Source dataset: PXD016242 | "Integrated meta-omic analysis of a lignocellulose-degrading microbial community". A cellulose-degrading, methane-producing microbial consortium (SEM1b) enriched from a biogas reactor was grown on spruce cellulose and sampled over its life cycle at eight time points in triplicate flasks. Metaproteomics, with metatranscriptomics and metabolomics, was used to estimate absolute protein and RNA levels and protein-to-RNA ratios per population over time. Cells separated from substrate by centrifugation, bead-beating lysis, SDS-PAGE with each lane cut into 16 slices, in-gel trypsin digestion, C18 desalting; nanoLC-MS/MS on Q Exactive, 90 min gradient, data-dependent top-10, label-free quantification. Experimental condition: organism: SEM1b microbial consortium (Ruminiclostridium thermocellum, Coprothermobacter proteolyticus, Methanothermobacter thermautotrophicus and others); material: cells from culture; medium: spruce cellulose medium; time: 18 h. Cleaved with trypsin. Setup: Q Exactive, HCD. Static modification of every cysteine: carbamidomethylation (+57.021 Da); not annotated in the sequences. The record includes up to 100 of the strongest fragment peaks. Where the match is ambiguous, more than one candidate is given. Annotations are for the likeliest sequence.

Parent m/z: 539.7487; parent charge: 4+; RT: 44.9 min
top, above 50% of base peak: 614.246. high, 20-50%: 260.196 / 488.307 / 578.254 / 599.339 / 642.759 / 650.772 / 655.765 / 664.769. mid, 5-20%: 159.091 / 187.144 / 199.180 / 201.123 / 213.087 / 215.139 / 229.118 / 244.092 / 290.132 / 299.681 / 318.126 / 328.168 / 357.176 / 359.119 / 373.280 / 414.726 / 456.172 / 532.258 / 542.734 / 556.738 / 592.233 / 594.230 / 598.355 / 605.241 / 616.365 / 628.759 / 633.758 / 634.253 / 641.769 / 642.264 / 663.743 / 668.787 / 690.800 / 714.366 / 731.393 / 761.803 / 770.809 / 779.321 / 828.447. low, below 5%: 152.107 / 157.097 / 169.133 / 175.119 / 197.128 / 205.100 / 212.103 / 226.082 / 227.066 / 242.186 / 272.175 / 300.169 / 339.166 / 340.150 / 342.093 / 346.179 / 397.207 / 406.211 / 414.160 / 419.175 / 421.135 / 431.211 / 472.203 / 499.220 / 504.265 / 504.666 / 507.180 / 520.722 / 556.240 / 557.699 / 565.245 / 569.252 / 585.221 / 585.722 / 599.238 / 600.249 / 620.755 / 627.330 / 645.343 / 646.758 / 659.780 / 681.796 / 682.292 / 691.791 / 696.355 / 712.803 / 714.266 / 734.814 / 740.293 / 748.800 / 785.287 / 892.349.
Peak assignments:
- y_2 +LK, 260.20
- y_3 +L, 373.28
- y_3++, 187.14
- y_4 +D, 488.31
- y_5 +Q, 616.37
- y_6 +D, 731.39
- y_7 +P, 828.45
- y_7++, 414.73
- y_12++, 690.80
- b_2 +LT, 215.14
- b_3 +M, 346.18
- b_4 +W, 532.26
- b_5 +I, 645.34
- y_2-H2O, 242.19
- y_5-H2O, 598.36
- y_5-NH3, 599.34
- y_5-H2O++, 299.68
- y_6-NH3, 714.37
- y_7-NH3++, 406.21
- y_11-NH3++, 633.76
- y_12-H2O++, 681.80
- y_12-NH3++, 682.29
- b_2-H2O, 197.13
- b_3-H2O, 328.17
- b_5-H2O, 627.33
- a_4, 504.27
- int(QDL), 357.18
- int(DQD), 359.12
- int(TMW), 419.18
- int(MWI), 431.21
- int(PDQD), 456.17
- int(DQDL), 472.20
- int(PDQDL), 569.25
- imm. W, 159.09
Peptide call: LTMWIMPNSDTPDQDLLK + a calcium ion in place of two protons (+37.947 Da) (site open) [90%]
From protein: Extracellular solute-binding protein family 1 (Cthe_1020, A3DE73) | Protein positions: 52-69 | Taxon: Acetivibrio thermocellus